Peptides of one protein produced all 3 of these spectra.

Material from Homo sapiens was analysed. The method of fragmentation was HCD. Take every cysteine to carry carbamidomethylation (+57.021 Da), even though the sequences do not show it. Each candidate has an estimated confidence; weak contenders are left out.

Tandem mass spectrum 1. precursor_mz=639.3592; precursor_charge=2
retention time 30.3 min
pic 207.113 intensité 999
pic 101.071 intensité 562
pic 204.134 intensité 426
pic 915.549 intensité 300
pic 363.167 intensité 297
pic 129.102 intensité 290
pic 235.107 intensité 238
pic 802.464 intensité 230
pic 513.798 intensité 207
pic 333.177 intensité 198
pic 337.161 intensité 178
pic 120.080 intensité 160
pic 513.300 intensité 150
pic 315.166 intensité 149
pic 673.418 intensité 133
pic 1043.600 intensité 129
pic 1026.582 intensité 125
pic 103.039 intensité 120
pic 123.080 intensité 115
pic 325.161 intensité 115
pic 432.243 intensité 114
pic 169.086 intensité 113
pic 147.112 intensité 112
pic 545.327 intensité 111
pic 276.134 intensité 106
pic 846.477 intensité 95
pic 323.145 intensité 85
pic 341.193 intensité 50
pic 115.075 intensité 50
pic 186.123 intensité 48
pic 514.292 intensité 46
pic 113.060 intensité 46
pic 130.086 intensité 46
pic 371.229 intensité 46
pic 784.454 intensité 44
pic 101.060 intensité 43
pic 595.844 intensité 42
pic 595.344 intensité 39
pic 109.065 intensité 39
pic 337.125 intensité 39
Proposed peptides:
1) SFQIEKLVEGK, firm, 99%
Matched peaks: 147.11 y1 | 204.13 y2 | 333.18 y3 | 432.24 y4 | 545.33 y5 | 673.42 y6 | 802.46 y7 | 915.55 y8 | 1043.60 y9 | 595.84 y10++ | 235.11 b2 | 363.17 b3 | 846.48 b7 | 129.10 y1-H2O | 130.09 y1-NH3 | 186.12 y2-H2O | 315.17 y3-H2O | 784.45 y7-H2O | 1026.58 y9-NH3 | 513.30 y9-H2O++ | 513.80 y9-NH3++ | 207.11 a2 | 276.13 internal-FQ | 371.23 internal-IEK | 101.07 immonium Q | 120.08 immonium F

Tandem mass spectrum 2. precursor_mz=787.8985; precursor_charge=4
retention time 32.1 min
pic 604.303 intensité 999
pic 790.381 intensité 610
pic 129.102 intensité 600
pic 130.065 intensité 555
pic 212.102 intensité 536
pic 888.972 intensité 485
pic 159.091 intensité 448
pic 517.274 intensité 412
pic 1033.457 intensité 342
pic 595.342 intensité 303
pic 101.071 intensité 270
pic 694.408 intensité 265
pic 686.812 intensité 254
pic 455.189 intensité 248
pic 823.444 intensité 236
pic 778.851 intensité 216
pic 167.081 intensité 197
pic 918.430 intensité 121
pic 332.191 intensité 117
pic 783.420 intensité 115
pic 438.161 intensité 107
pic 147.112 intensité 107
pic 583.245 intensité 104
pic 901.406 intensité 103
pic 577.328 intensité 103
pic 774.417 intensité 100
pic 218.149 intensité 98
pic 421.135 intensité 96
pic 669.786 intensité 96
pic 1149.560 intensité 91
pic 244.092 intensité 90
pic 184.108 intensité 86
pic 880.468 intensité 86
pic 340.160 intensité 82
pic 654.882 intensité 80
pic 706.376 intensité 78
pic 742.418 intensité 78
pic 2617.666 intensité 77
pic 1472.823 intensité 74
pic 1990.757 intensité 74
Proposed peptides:
1) (pyro)-QIEKLVEGKSQIQTPNPNQDQWSGQNAK, firm, 99%
Matched peaks: 147.11 y1 | 218.15 y2 | 332.19 y3 | 517.27 y5 | 604.30 y6 | 790.38 y7 | 918.43 y8 | 1033.46 y9 | 686.81 y12++ | 595.34 b5 | 694.41 b6 | 823.44 b7 | 880.47 b8 | 783.42 b14++ | 888.97 b16++ | 129.10 y1-H2O | 901.41 y8-NH3 | 577.33 b5-H2O | 774.42 b14-H2O++ | 184.11 internal-PN-CO | 212.10 internal-PN | 244.09 internal-QD | 340.16 internal-PNQ | 455.19 internal-PNQD | 583.25 internal-PNQDQ | 101.07 immonium Q | 159.09 immonium W

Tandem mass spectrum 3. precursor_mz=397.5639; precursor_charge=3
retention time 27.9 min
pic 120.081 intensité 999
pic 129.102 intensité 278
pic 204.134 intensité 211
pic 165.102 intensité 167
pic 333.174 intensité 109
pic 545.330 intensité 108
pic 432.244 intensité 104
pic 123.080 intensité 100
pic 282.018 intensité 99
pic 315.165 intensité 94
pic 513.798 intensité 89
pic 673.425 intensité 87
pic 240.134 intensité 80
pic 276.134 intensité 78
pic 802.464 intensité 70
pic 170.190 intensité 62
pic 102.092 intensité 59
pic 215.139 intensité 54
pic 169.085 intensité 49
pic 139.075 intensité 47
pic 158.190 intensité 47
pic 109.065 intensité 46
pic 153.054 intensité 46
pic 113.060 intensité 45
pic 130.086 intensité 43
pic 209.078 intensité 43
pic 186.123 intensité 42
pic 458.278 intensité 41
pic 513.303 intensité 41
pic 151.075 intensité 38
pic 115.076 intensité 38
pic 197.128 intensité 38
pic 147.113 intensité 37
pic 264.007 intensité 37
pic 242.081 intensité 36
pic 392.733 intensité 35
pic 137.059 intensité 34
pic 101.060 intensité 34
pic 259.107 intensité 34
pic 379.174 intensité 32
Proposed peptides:
1) FQIEKLVEGK, firm, 99%
Matched peaks: 147.11 y1 | 204.13 y2 | 333.17 y3 | 432.24 y4 | 545.33 y5 | 673.43 y6 | 802.46 y7 | 458.28 y8++ | 276.13 b2 | 129.10 y1-H2O | 130.09 y1-NH3 | 186.12 y2-H2O | 315.17 y3-H2O | 392.73 y7-H2O++ | 513.30 y9-H2O++ | 513.80 y9-NH3++ | 259.11 b2-NH3 | 120.08 immonium F

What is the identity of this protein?
Semenogelin-2 (SEMG2, Q02383).

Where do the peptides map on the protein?
SFQIEKLVEGK (495-505), FQIEKLVEGK (496-505), QIEKLVEGKSQIQTPNPNQDQWSGQNAK (497-524).

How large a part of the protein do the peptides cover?
The peptides include 30 of the 582 residues of the protein (5%).